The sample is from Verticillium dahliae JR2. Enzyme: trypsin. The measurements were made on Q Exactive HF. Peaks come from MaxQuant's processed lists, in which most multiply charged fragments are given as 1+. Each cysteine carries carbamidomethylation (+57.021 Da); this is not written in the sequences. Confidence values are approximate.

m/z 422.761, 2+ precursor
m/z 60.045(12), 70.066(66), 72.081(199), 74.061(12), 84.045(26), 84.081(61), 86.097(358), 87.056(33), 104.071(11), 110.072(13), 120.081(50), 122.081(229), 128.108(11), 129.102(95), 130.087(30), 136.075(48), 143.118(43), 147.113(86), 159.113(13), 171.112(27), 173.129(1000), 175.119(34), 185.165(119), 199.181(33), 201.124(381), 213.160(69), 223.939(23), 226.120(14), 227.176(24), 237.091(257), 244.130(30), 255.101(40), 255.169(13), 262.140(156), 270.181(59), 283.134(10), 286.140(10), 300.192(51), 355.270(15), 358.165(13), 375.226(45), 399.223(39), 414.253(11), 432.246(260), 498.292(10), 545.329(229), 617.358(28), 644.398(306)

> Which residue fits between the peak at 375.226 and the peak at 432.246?
The separation is 57.020, consistent with glycine (G) at residue mass 57.021.

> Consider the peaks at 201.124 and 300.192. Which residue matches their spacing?
The separation is 99.068, consistent with valine (V) at residue mass 99.068.

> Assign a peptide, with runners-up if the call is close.
SLVLGLDK
Estimated confidence: 99%

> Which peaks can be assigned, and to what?
173.13 = a2 | 201.12 = b2 | 86.10 = imm L/I | 644.40 = y6 | 432.25 = y4 | 545.33 = y5 | 72.08 = imm V | 262.14 = y2 | 185.17 = int. LV-CO | 129.10 = y1-H2O | 147.11 = y1 | 213.16 = int. LV | 84.08 = imm K-NH3 | 270.18 = int. VLG | 300.19 = b3 | 375.23 = y3 | 143.12 = int. LG-CO | 399.22 = int. LGLD | 130.09 = y1-NH3 | 244.13 = y2-H2O | 171.11 = int. LG | 60.05 = a1 | 286.14 = int. GLD